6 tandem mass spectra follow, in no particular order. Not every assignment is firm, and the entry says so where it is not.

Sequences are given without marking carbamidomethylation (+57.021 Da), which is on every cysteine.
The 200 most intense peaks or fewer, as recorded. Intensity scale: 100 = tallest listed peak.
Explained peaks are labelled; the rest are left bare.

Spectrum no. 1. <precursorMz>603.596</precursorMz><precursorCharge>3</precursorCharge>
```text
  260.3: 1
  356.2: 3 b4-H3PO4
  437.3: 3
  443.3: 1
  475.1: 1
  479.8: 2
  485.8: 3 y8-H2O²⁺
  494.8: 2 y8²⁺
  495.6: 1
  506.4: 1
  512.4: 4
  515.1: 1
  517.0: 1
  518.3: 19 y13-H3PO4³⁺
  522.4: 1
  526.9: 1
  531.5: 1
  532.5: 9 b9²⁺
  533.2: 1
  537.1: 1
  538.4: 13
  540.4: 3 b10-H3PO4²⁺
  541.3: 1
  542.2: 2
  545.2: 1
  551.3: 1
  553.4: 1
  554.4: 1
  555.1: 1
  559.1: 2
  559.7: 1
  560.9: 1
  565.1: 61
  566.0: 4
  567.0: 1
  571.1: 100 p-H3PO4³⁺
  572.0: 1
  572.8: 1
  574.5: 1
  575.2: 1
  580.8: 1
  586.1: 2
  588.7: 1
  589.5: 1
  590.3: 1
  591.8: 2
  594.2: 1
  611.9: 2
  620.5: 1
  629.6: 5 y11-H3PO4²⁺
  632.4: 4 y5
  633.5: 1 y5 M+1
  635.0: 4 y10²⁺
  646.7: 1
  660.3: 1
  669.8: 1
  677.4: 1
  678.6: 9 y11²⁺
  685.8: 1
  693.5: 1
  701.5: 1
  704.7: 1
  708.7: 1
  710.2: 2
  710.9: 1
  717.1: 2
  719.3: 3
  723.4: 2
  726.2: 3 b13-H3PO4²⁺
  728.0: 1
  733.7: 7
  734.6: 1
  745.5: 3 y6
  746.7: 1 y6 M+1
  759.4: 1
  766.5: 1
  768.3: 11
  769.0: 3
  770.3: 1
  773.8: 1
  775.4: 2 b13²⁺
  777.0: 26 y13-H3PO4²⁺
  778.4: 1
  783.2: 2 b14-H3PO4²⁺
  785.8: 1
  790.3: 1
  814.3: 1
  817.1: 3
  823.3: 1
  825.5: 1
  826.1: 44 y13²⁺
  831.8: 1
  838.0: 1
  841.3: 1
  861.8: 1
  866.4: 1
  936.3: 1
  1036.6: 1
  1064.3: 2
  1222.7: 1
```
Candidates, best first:
  SAS(ph)QSS(ph)LDKLDQELK | likely
  SAS(ph)QS(ph)SLDKLDQELK | long shot
  SASQS(ph)S(ph)LDKLDQELK | long shot
Too few site-determining ions to place the modification firmly.
Source protein: C-Jun-amino-terminal kinase-interacting protein 4 (Spag9, Q58A65) | Position in protein: 728-742 | Organism: Mus musculus | Precursor neutral mass: 1807.766 Da

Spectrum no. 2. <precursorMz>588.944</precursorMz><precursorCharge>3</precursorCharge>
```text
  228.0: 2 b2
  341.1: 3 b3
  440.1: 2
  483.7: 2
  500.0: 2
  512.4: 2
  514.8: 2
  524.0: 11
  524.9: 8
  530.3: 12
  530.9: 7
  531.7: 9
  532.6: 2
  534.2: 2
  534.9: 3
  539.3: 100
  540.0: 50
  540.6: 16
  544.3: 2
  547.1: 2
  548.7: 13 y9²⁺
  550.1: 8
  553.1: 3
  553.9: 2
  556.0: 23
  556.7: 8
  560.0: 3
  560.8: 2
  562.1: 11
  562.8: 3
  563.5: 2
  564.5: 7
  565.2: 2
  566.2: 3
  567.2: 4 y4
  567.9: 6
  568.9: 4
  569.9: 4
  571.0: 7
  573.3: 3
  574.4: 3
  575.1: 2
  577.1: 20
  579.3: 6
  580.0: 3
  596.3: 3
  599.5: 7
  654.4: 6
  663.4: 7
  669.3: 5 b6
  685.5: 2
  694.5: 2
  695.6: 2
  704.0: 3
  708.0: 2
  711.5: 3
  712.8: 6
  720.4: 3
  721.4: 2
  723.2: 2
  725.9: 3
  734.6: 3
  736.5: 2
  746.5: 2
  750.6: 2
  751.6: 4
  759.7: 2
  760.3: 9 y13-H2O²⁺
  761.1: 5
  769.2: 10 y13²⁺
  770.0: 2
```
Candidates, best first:
  NILVQTPESESPQS(ph)R | toss-up
  NILVQTPESES(ph)PQSR | long shot
  NILVQTPES(ph)ESPQSR | long shot
Too few site-determining ions to place the modification firmly.
Source protein: E3 ubiquitin-protein ligase TRIM9 (Trim9, Q8C7M3) | Position in protein: 36-50 | Organism: Mus musculus | Precursor neutral mass: 1763.810 Da

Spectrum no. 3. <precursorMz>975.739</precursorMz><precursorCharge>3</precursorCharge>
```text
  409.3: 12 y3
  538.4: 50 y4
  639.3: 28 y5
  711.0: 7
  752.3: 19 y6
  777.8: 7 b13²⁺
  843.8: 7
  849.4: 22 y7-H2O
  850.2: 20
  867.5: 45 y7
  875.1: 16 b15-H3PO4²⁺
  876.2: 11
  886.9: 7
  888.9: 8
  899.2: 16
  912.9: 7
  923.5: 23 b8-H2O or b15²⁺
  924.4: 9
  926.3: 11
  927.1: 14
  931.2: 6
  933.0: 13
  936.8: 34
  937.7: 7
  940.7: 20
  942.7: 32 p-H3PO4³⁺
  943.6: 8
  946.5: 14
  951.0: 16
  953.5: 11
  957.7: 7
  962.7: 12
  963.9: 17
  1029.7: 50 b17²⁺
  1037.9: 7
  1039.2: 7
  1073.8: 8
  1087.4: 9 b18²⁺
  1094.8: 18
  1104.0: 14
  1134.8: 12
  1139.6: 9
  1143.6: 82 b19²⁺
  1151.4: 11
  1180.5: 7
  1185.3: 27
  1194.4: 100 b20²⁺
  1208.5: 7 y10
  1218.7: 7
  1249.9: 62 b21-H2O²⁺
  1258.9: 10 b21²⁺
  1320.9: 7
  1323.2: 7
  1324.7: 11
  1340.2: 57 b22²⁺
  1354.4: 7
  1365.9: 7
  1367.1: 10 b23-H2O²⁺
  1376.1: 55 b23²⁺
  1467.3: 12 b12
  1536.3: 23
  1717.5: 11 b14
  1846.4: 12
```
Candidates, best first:
  NPPPQDYES(ph)DDESYEVLDLTEYAR | toss-up
  NPPPQDY(ph)ESDDESYEVLDLTEYAR | toss-up
  NPPPQDYESDDES(ph)YEVLDLTEYAR | long shot
Too few site-determining ions to place the modification firmly.
Source protein: FUN14 domain-containing protein 1 (Fundc1, Q9DB70) | Position in protein: 5-28 | Organism: Mus musculus | Precursor neutral mass: 2924.195 Da

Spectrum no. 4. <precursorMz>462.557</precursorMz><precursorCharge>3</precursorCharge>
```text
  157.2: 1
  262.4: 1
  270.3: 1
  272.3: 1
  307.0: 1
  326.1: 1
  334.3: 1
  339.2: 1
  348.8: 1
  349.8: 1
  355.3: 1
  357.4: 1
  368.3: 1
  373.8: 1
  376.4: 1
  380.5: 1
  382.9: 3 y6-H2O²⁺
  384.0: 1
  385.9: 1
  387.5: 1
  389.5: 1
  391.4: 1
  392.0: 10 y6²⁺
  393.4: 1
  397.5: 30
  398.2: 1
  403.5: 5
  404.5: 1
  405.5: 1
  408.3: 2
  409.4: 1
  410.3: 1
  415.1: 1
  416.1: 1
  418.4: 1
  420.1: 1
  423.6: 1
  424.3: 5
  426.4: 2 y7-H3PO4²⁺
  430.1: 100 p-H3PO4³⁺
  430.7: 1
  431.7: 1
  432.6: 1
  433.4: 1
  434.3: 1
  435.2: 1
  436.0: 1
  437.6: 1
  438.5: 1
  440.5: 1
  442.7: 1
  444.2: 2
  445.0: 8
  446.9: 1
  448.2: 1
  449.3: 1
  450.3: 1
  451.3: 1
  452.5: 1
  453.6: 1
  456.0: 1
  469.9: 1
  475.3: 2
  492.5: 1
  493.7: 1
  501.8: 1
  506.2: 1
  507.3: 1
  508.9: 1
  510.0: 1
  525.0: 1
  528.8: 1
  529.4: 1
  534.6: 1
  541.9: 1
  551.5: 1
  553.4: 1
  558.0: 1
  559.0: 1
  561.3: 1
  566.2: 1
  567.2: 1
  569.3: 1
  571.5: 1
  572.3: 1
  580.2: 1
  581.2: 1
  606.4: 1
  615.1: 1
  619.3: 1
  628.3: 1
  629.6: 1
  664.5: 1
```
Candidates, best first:
  RLS(ph)S(ph)PRTRPR | very likely
Modifications: phosphorylation on S3 and phosphorylation on S4 | Calculated monoisotopic mass: 1384.6490 Da | Share of listed intensity explained: 59% | Bonds covered: 1 of 9 | Precursor neutral mass: 1384.649 Da | Order not fixed by the main ion series: R1-S4, P5-R10

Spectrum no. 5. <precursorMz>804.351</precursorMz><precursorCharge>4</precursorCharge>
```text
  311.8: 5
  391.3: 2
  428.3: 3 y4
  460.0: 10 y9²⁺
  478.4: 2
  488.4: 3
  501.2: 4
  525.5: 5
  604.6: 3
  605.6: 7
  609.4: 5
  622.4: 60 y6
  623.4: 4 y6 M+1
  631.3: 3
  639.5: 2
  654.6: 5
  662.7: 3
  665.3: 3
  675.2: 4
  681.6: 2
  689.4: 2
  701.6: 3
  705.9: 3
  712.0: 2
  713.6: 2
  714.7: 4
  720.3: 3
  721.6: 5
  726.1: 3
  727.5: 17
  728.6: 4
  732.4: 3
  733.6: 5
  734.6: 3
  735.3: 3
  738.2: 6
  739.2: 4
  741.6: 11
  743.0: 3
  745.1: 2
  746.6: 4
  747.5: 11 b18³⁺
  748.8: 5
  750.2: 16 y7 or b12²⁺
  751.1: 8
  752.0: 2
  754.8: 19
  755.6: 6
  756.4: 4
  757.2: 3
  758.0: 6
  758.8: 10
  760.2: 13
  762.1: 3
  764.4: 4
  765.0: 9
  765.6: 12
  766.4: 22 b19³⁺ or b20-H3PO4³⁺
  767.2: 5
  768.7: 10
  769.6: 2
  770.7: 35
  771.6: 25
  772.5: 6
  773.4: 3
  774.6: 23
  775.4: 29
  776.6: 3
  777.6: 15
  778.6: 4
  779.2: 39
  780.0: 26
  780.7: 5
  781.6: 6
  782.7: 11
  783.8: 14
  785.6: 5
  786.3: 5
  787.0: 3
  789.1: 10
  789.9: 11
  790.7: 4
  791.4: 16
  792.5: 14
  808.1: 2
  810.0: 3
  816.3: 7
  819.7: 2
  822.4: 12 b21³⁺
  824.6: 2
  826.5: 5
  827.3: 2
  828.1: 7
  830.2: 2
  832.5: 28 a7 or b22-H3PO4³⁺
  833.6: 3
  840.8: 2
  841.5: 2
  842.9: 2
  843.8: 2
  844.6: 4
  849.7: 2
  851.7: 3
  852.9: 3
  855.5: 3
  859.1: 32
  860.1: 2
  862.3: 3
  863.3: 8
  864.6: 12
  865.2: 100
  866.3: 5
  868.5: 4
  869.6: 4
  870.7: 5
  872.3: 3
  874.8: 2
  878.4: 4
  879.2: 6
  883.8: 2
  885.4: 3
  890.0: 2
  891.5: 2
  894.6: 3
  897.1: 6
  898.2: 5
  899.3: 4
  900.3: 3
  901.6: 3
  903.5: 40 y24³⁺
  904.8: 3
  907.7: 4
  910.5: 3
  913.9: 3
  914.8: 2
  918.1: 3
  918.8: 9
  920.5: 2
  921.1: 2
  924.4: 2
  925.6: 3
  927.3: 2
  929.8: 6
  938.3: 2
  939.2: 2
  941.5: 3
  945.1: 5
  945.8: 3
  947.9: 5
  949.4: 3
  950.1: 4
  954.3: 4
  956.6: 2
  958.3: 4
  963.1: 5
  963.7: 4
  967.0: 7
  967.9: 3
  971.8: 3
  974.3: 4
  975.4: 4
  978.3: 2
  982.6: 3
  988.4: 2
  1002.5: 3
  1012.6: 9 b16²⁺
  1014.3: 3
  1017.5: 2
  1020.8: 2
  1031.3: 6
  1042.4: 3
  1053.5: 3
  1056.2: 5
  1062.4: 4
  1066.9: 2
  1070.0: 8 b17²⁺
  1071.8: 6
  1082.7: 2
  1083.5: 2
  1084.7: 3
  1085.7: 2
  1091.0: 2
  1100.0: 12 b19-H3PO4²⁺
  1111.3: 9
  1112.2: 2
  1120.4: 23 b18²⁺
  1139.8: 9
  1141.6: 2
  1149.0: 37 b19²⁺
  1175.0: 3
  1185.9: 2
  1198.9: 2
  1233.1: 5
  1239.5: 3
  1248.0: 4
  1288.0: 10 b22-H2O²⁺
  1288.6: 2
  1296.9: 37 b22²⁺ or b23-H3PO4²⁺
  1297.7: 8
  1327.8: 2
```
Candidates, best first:
  M(ox)GRFPVREDLS(ph)DVT(ph)DEDTGPAQPPPPSK | very likely
  M(ox)GRFPVREDLS(ph)DVTDEDT(ph)GPAQPPPPSK | long shot
Too few site-determining ions to place the modification firmly.
Modifications: oxidation on M1, phosphorylation on S11 and phosphorylation on T14 | Calculated monoisotopic mass: 3213.3727 Da | Share of listed intensity explained: 24% | Bonds covered: 8 of 27 | Source protein: Rab-like protein 6 (Rabl6, Q5U3K5) | Position in protein: 584-611 | Organism: Mus musculus | Precursor neutral mass: 3213.375 Da | Order not fixed by the main ion series: M1-F4, P5-E16, P20-A21, P25-K28

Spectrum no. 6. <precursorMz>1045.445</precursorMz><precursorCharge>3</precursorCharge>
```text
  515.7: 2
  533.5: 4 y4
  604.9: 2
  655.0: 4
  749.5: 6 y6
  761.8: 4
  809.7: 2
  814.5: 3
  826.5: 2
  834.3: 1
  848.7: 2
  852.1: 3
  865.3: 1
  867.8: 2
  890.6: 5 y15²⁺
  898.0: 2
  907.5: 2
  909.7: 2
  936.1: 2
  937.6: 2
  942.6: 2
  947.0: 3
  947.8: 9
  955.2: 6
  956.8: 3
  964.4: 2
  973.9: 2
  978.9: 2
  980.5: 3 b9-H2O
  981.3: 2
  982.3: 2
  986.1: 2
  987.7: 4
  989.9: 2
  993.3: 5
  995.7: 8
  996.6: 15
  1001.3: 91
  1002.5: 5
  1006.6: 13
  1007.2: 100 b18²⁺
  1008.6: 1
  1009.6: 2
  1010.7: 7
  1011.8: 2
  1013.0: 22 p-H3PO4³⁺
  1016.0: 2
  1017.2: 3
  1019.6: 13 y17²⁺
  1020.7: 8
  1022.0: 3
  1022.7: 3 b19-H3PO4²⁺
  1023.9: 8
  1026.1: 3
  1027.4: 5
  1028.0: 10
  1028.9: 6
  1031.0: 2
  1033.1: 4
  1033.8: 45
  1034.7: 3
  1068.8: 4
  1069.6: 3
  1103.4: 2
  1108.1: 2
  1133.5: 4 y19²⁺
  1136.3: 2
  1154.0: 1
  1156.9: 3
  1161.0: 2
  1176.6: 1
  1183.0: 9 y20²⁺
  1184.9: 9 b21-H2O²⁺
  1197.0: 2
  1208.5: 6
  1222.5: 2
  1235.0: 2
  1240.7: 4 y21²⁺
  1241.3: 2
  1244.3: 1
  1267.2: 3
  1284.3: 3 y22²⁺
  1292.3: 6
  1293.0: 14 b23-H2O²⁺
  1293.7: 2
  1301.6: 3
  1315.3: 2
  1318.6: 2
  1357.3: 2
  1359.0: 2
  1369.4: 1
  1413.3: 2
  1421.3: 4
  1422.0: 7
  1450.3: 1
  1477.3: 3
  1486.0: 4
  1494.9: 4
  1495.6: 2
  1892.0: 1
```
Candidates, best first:
  QSNAS(ph)SDVEVEEKETNVSKEDTDQEEK | toss-up
  QSNASS(ph)DVEVEEKETNVSKEDTDQEEK | long shot
  QS(ph)NASSDVEVEEKETNVSKEDTDQEEK | long shot
Too few site-determining ions to place the modification firmly.
Source protein: PC4 and SFRS1-interacting protein (Psip1, Q99JF8) | Position in protein: 101-127 | Organism: Mus musculus | Precursor neutral mass: 3133.313 Da

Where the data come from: The sample originates from Mus musculus. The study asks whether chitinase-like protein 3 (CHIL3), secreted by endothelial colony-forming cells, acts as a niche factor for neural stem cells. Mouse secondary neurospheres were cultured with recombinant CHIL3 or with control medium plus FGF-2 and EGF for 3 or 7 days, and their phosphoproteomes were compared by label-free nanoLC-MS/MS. Proteins extracted from secondary neurospheres, digested, phosphopeptides enriched by HAMMOC (hydroxy acid-modified metal oxide chromatography), label-free nanoLC-MS/MS on LTQ Orbitrap, Mascot search, phosphopeptide peak areas clustered. Proteins were proteolysed with trypsin. Measurements were performed with LTQ Orbitrap as the instrument. MS2 resolution: low (0.5 m/z tolerance).